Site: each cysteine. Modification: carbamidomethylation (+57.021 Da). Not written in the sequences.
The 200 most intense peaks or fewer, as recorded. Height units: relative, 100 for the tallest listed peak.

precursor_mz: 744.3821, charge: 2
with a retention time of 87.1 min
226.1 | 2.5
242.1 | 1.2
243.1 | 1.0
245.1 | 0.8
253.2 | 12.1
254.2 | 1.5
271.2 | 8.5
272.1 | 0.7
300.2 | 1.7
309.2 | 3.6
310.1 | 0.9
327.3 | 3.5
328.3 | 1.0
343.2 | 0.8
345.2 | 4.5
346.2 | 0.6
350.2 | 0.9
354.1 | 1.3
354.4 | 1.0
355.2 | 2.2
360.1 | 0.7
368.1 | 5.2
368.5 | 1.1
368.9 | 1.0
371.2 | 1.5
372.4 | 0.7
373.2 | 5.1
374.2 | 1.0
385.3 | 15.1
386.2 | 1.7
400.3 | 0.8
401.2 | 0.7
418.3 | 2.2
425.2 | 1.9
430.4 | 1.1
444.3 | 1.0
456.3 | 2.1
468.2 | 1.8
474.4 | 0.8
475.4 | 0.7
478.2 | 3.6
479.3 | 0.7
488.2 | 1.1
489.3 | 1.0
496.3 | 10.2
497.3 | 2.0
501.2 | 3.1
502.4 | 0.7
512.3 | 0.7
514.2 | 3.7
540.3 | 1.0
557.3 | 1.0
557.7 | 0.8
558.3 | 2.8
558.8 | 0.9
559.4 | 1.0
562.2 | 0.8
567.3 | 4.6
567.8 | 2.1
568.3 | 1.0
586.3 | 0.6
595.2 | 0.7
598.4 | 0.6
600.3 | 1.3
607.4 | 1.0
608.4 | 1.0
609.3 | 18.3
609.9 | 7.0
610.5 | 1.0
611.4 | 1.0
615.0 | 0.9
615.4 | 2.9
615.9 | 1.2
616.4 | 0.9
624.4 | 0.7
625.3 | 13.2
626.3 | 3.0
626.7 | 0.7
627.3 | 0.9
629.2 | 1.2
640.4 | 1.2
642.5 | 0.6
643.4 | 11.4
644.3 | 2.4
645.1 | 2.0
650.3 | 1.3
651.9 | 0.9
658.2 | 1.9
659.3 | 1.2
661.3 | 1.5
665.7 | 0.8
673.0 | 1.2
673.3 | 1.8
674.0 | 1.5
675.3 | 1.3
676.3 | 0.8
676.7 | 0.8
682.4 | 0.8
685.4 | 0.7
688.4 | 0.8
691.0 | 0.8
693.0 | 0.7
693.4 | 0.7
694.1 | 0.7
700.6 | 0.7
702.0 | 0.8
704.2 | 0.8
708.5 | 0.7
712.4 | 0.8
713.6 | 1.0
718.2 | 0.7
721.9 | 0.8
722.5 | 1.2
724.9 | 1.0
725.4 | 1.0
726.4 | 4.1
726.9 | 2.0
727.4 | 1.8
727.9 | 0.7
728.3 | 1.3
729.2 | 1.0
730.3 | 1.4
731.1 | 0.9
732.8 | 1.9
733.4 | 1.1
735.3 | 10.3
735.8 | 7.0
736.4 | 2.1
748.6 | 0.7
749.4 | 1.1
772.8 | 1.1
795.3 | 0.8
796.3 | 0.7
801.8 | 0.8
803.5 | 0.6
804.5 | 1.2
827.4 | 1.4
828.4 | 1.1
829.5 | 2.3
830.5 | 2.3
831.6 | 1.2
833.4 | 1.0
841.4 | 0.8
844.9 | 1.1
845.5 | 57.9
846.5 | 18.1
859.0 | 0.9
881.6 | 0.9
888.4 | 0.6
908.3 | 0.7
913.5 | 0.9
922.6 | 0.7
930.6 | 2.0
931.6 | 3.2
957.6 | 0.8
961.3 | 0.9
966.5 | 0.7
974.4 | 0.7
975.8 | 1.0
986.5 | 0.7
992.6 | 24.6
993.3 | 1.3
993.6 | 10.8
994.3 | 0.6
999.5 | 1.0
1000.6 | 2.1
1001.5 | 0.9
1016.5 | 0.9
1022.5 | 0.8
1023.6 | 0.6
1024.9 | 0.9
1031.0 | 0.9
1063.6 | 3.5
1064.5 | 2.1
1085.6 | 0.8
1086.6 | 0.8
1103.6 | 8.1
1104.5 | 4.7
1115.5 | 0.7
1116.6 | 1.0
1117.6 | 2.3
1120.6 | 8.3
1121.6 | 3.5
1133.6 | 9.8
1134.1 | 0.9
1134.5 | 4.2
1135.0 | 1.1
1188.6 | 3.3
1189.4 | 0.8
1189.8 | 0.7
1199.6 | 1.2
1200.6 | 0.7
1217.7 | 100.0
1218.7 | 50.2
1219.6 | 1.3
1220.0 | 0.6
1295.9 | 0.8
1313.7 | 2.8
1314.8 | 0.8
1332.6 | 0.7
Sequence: (fo)-GGKPGAFPSFEPIR (80%)
Assigned peaks:
253.2	b(3)-H2O
271.2	b(3)
368.1	b(4)
385.3	y(3)
386.2	y(3) isotope
478.2	b(6)-H2O
496.3	b(6)
497.3	b(6) isotope
514.2	y(4)
609.3	y(11)++
615.4	a(7)
625.3	b(7)-H2O
643.4	b(7)
735.3	precursor-H2O++
845.5	y(7)
846.5	y(7) isotope
992.6	y(8)
1063.6	y(9)
1064.5	y(9) isotope
1103.6	b(11)
1104.5	b(11) isotope
1120.6	y(10)
1121.6	y(10) isotope
1217.7	y(11)
1218.7	y(11) isotope
1313.7	b(13)
1314.8	b(13) isotope

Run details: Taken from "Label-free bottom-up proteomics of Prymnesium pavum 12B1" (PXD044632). Source species: Prymnesium parvum. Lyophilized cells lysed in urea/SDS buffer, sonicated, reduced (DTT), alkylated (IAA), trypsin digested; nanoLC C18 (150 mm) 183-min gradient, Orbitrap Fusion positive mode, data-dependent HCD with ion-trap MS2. Sample conditions: strain: 12B1; material: lyophilized cell pellet; extract: tryptic peptides (urea/SDS lysate). Protease used: trypsin. Fragmentation by CID; spectra measured on Orbitrap Fusion. Fragments were measured at unit resolution, so match them within 0.5 m/z.